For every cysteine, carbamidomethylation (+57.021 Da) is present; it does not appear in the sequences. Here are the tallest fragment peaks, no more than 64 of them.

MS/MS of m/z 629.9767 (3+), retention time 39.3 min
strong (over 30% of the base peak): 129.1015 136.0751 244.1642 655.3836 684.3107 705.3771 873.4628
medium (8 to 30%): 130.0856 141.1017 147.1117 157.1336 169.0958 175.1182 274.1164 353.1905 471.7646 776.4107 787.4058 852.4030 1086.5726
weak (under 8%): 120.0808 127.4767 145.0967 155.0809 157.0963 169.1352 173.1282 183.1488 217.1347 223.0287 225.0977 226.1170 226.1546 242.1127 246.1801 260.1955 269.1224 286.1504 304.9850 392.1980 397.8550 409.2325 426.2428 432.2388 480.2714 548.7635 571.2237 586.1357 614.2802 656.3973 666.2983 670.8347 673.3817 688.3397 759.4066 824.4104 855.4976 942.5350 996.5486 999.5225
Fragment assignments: y(1) 175.1182 | y(3) 409.2325 | y(4) 480.2714 | y(6) 705.3771 | y(6)++ 353.1905 | y(7) 776.4107 | y(8) 873.4628 | b(2) 225.0977 | b(5) 571.2237 | b(6) 684.3107 | b(8) 852.4030 | y(3)-NH3 392.1980 | y(6)-NH3 688.3397 | b(6)-H2O 666.2983 | a(8) 824.4104 | int PA-CO 141.1017 | int PA 169.0958 | int PQ 226.1170 | imm Y 136.0751
Peptide: HSMTNLPAYPAPQAPHR, 0.99
Formula: C83H126N26O23S
Monoisotopic mass: 1886.9210 Da
Error: -6.7 ppm
Explained intensity: 50%
Bond coverage: 10 of 16
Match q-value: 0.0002
Species: Mus musculus
Observed mass: 1886.908 Da
Residues whose order the peaks leave open: H1-S2, M3-N5, P7-A8, P12-Q13, P15-H16

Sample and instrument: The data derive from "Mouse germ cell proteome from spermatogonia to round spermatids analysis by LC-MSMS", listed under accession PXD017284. Organism(s): Mus musculus. The sample: material: male germ cells; fraction: fraction 4. Protein digestion was performed with trypsin. Which instrument and fragmentation? Q Exactive HF and HCD.